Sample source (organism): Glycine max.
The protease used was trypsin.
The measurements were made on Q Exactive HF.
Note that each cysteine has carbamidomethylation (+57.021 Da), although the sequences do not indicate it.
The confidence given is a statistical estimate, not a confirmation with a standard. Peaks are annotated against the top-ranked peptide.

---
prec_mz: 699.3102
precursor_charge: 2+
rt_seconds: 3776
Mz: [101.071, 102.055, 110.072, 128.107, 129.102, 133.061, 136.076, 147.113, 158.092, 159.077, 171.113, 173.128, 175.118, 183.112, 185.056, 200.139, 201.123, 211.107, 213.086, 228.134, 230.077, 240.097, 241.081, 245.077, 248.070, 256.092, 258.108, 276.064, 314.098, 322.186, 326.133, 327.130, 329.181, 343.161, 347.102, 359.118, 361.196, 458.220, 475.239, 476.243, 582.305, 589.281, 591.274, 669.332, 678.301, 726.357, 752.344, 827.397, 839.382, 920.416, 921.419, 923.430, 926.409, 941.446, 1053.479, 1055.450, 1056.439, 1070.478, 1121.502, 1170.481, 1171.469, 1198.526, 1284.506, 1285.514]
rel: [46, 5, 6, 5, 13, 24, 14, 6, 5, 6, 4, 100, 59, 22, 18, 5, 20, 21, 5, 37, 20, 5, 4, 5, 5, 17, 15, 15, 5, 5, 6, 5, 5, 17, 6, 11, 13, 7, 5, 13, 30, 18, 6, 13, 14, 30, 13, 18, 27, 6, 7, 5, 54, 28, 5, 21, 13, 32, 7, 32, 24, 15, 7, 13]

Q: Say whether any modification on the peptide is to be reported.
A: No reportable modification.

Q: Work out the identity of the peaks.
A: 102.06 = E immonium | 136.08 = Y immonium | 158.09 = y1-NH3 | 175.12 = y1 | 200.14 = a2 | 211.11 = b2-NH3 | 228.13 = b2 | 326.13 = b3-NH3 | 343.16 = b3 | 359.12 = internal NDE | 361.20 = y2 | 458.22 = y3-NH3 | 475.24 = y3 | 589.28 = y4 | 752.34 = y5 | 839.38 = y6 | 926.41 = y7 | 1055.45 = y8 | 1170.48 = y9 | 1284.51 = y10

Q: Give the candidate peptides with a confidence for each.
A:
1. INDESSYNNWR [very strong, 99%]
Apparently also in the isolation window: TVQENTGSPYFR (2+), giving 201.12 = b2 | 322.19 = y2 | 329.18 = b3 | 582.31 = y4 | 669.33 = y5 | 726.36 = y6 | 827.40 = y7 | 941.45 = y8